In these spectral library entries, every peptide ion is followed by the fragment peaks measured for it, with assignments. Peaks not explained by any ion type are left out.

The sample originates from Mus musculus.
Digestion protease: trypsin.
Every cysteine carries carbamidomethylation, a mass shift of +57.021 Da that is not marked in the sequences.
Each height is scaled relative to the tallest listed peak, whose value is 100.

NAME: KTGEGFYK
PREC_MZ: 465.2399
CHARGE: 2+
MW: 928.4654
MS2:
(129.102 | 100) <y1-18>
(801.376 | 33) <y7>
(136.076 | 30) <imm Y>
(147.113 | 29) <y1>
(130.086 | 23) <y1-17>
(700.328 | 16) <y6>
(310.175 | 11) <y2>
(514.267 | 9) <y4>
(456.232 | 8) <p-18^2>
(102.055 | 7) <imm E>
(783.369 | 5) <b7>
(120.081 | 5) <imm F>
(244.093 | 5) <int GEG>
END
ID confidence: very strong

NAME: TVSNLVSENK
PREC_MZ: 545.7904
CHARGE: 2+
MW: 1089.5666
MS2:
(173.128 | 100) <a2>
(129.102 | 46) <y1-18>
(890.454 | 44) <y8>
(201.123 | 29) <b2>
(477.229 | 21) <y4>
(147.113 | 15) <y1>
(576.297 | 14) <y5>
(261.156 | 12) <y2>
(102.055 | 12) <imm E>
(315.165 | 10) <int SNL>
(130.086 | 9) <y1-17>
END
ID confidence: very strong

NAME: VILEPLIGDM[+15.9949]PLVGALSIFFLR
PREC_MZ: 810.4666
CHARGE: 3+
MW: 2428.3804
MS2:
(1023.600 | 100) <y9>
(185.165 | 46) <a2>
(120.081 | 41) <imm F>
(213.160 | 38) <b2>
(782.451 | 26) <y6>
(1122.661 | 23) <y10>
(1097.594 | 22) <b10>
(211.143 | 20) <int PL>
(183.150 | 20) <int PL-28>
(895.526 | 20) <y7>
(1332.802 | 20) <y12>
(326.244 | 19) <b3>
(175.120 | 17) <y1>
(966.568 | 16) <y8>
(778.506 | 16) <b7>
(201.122 | 13) <int LS>
(455.288 | 13) <b4>
(243.134 | 12) <int LE>
END
ID confidence: very strong

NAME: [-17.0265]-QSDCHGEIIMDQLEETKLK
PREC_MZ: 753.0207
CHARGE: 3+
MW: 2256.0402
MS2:
(910.333 | 100) <b8>
(797.249 | 62) <b7>
(1023.418 | 60) <b9>
(747.428 | 39) <y6>
(129.102 | 31) <y1-18>
(104.053 | 29) <imm M>
(860.506 | 28) <y7>
(1103.591 | 23) <y9>
(618.383 | 18) <y5>
(1234.635 | 17) <y10>
(1269.485 | 16) <b11>
(147.112 | 16) <y1>
(489.337 | 14) <y4>
(101.071 | 13) <imm Q>
(110.071 | 12) <imm H>
(1154.456 | 11) <b10>
(244.093 | 11) <int DQ>
(247.074 | 11) <int MD>
(486.276 | 11) <y8-17^2>
(130.086 | 11) <y1-17>
(1397.532 | 10) <b12>
END
ID confidence: very strong

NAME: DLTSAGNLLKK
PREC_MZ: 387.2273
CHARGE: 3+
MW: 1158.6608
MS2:
(201.123 | 100) <a2>
(129.102 | 32) <y1-18>
(147.113 | 25) <y1>
(743.478 | 21) <y7>
(161.092 | 19) <int TS-28>
(672.439 | 18) <y6>
(229.118 | 12) <b2>
(130.086 | 12) <y1-17>
(131.081 | 12) <int SA-28>
(415.758 | 11) <y8^2>
(189.087 | 10) <int TS>
(171.077 | 10) <int TS-18>
(275.208 | 9) <y2>
(830.506 | 9) <y8>
(372.242 | 8) <y7^2>
(466.284 | 6) <y9^2>
(285.157 | 6) <int GNL>
(159.076 | 6) <int SA>
END
ID confidence: very strong